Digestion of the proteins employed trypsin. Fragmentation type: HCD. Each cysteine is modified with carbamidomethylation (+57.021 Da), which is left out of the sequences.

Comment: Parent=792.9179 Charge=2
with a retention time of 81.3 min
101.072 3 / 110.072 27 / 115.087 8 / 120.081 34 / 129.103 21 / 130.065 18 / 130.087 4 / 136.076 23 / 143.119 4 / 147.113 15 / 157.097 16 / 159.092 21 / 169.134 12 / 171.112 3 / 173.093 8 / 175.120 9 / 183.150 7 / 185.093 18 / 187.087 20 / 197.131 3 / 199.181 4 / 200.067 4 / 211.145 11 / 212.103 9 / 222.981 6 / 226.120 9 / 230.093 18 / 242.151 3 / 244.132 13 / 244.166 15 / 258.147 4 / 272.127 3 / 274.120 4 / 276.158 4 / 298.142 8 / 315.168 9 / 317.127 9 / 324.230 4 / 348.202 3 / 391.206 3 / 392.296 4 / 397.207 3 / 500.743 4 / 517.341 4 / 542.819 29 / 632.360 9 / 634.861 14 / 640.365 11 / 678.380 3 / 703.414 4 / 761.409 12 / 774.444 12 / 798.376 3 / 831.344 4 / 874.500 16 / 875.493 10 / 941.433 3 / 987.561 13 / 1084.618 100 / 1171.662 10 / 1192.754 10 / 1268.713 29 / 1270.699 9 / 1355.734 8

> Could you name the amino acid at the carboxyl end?
K = lysine.

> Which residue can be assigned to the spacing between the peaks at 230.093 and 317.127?
The interval measures 87.034 and matches serine (S), residue mass 87.032.

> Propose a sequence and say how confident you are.
#1 [Carbamyl]-WSPSPLIEDLKEK [99%]

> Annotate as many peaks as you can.
  129.103 y1-18
  130.087 y1-17
  147.113 y1
  157.097 internal-SP-28
  159.092 W immonium
  183.150 internal-PL-28
  185.093 internal-SP
  211.145 internal-PL
  230.093 b1
  258.147 y2-18
  272.127 internal-SPS
  276.158 y2
  317.127 b2
  324.230 internal-PLI
  517.341 y4
  542.819 y9^2
  632.360 y5
  634.861 y11^2
  678.380 y12^2
  761.409 y6
  874.500 y7
  987.561 y8
  1084.618 y9
  1171.662 y10
  1268.713 y11
  1355.734 y12

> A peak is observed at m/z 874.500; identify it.
For m/z 874.500, the assignment is y7: the last 7 residues (IEDLKEK), charge 1+.

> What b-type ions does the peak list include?
b1 and b2.